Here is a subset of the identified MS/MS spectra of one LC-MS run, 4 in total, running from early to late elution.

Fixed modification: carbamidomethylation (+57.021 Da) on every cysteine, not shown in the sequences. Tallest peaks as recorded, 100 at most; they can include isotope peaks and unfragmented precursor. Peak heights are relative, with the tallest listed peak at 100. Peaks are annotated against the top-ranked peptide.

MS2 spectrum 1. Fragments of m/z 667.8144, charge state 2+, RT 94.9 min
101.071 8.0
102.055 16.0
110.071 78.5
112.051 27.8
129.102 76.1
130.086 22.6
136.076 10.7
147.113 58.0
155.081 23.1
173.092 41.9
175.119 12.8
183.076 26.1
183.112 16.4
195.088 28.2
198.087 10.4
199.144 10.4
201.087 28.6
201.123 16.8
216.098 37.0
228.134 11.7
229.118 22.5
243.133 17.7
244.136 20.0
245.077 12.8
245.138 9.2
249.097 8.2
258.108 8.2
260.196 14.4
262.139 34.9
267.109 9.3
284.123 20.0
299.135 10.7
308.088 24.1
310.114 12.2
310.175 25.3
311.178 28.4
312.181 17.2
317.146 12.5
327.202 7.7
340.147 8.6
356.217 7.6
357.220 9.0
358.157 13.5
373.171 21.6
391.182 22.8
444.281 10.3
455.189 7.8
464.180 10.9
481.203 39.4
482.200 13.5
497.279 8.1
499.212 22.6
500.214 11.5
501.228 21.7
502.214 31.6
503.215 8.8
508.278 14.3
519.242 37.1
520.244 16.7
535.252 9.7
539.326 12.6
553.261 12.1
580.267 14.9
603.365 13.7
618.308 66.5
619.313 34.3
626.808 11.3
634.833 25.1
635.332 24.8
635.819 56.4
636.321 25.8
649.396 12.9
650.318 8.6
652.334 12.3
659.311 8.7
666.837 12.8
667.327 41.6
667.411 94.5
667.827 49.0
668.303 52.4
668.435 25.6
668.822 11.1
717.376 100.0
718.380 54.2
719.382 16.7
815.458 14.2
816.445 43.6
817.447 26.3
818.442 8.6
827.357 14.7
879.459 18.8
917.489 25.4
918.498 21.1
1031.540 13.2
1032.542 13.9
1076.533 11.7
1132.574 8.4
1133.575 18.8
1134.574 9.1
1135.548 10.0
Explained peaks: 110.071 = H immonium, 129.102 = y1-H2O, 130.086 = y1-NH3, 147.113 = y1, 195.088 = b2, 260.196 = y2, 310.114 = b3, 444.281 = y4-CH4SO, 508.278 = y4, 635.819 = p-CH4SO^2, 636.321 = p-CH4SO^2 M+1, 827.357 = b8
Rank 1: HGDSTTLDTM(+15.99)LK
Confidence in the match: secure, 99%
Stretches of unproven order: H1-G2, S4-D8, T9-M10
Probable co-eluting peptide: EATNTVVVQEDK (2+), giving 201.087 = b2, 262.139 = y2, 391.182 = y3, 519.242 = y4, 618.308 = y5, 717.376 = y6, 816.445 = y7, 917.489 = y8, 1031.540 = y9, 1132.574 = y10

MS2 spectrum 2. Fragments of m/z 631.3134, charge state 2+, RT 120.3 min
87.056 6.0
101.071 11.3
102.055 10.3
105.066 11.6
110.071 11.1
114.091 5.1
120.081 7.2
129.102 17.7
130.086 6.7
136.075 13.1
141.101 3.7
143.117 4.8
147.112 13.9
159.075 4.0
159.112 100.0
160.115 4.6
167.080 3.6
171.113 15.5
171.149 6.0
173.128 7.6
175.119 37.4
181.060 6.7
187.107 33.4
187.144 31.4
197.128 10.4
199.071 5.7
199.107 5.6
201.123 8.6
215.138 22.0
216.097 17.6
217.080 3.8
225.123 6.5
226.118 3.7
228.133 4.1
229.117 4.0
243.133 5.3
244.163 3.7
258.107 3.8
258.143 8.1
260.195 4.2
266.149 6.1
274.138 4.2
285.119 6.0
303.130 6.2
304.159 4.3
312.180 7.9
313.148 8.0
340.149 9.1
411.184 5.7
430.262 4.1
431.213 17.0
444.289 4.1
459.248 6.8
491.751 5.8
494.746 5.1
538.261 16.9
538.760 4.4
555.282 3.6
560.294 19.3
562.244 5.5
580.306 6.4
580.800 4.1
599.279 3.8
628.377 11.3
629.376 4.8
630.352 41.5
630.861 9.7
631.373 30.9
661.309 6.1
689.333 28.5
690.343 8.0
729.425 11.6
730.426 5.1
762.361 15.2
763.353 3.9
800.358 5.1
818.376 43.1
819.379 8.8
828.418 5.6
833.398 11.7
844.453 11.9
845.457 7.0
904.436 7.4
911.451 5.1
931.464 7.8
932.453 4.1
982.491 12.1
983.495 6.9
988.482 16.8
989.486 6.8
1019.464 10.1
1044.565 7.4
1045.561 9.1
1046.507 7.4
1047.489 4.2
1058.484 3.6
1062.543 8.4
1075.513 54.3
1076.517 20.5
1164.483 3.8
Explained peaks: 102.055 = E immonium, 110.071 = H immonium, 120.081 = F immonium, 143.117 = int. GL-CO, 159.112 = a2, 160.115 = a2 M+1, 171.113 = int. GL, 175.119 = y1, 187.107 = b2, 215.138 = int. LE-CO, 225.123 = int. LE-H2O, 243.133 = int. LE, 258.143 = int. SGL, 274.138 = b3, 312.180 = y2, 313.148 = b4-H2O, 459.248 = y3, 494.746 = y8^2, 538.261 = y9^2, 538.760 = y9^2 M+1, 555.282 = b6-H2O, 560.294 = y4, 689.333 = y5, 690.343 = y5 M+1, 800.358 = y6-H2O, 818.376 = y6, 819.379 = y6 M+1, 931.464 = y7, 988.482 = y8, 989.486 = y8 M+1, 1058.484 = y9-NH3, 1075.513 = y9, 1076.517 = y9 M+1
Rank 1: SVSGLEETFHR
Confidence in the match: secure, 99%
Stretches of unproven order: S1-V2
Probable co-eluting peptide: SQSIDTPGVISR (2+), giving 216.097 = b2, 303.130 = b3, 628.377 = y6, 729.425 = y7, 844.453 = y8, 1044.565 = y10

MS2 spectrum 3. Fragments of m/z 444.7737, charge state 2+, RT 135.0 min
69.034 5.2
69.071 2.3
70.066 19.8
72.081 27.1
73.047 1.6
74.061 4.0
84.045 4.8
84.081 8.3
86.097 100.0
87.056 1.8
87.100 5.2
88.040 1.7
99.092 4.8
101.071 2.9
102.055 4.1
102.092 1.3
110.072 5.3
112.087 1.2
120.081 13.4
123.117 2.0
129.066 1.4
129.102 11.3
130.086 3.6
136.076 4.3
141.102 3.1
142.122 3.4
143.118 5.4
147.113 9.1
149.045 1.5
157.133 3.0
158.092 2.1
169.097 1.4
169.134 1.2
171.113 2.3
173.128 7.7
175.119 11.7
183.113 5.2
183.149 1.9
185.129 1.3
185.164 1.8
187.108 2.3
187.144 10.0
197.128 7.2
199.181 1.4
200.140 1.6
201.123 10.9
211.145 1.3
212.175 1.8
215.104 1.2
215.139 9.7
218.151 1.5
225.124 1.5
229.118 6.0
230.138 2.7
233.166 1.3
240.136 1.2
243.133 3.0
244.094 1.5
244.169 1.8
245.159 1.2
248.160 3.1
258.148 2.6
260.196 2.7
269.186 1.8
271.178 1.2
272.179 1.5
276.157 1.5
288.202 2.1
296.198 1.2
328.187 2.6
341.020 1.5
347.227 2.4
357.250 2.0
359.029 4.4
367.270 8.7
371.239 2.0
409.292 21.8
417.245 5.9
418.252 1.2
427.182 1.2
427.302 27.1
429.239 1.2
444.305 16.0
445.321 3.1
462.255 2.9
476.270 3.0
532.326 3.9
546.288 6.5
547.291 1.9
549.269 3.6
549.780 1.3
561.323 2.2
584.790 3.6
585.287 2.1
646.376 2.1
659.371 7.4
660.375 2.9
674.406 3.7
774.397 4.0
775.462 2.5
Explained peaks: 72.081 = V immonium, 74.061 = T immonium, 84.081 = K-NH3 immonium, 86.097 = L/I immonium, 87.100 = L/I immonium M+1, 88.040 = D immonium, 129.102 = y1-H2O, 130.086 = y1-NH3, 147.113 = y1, 187.144 = a2, 197.128 = b2-H2O, 215.139 = b2, 248.160 = y2, 328.187 = int. LVD, 347.227 = y3, 462.255 = y4, 561.323 = y5, 674.406 = y6, 775.462 = y7
Rank 1: ITLVDVTK
Confidence in the match: secure, 99%
Stretches of unproven order: none

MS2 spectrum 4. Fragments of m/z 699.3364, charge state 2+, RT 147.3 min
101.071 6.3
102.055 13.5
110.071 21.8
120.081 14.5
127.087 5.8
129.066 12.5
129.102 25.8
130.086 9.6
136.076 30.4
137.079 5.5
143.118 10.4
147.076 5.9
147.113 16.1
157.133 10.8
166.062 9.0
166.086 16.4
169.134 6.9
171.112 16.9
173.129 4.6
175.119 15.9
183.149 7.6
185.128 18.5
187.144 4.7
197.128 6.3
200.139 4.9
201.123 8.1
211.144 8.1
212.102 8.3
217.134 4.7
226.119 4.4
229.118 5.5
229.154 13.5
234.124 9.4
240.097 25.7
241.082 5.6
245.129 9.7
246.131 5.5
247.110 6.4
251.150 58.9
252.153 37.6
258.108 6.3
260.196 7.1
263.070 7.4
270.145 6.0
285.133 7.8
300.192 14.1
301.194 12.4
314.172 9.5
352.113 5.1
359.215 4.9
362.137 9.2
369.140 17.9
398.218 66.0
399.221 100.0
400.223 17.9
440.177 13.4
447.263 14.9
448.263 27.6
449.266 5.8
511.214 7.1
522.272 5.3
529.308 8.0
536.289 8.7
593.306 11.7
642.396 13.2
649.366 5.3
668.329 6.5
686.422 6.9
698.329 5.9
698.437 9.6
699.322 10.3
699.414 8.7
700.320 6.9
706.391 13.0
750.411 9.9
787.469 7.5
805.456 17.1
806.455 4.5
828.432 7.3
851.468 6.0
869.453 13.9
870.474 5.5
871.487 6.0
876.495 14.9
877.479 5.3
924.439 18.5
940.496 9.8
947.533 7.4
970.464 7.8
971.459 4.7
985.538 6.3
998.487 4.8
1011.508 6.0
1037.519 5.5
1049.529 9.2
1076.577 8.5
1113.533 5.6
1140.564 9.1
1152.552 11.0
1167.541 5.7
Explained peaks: 101.071 = Q immonium, 102.055 = a1, 136.076 = Y immonium, 137.079 = Y immonium M+1, 175.119 = y1, 240.097 = b2-H2O, 241.082 = b2-NH3, 258.108 = b2, 369.140 = b3-H2O, 440.177 = b4-H2O, 511.214 = b5-H2O, 522.272 = y4, 529.308 = y5-CH4SO, 593.306 = y5, 642.396 = y6-CH4SO, 706.391 = y6, 805.456 = y7-CH4SO, 806.455 = y7-CH4SO M+1, 869.453 = y7, 876.495 = y8-CH4SO, 940.496 = y8, 947.533 = y9-CH4SO, 1076.577 = y10-CH4SO, 1140.564 = y10
Rank 1: EQEAAYLASM(+15.99)LR
Confidence in the match: probable, 90%
Stretches of unproven order: E1-Q2, E3-A4, S9-L11
Probable co-eluting peptide: VALDM(+15.99)TTLTIM(+15.99)R (2+), giving 171.112 = b2, 399.221 = b4, 536.289 = y4, 649.366 = y5, 851.468 = y7, 1113.533 = y9

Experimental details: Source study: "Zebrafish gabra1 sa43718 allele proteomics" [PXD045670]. The specimen is from Danio rerio. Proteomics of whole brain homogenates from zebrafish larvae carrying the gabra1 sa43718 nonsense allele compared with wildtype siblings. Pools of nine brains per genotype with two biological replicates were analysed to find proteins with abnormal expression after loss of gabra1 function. Experimental condition: material: whole brain homogenate. Enzyme used for proteolysis: trypsin. The spectra were recorded on Q Exactive.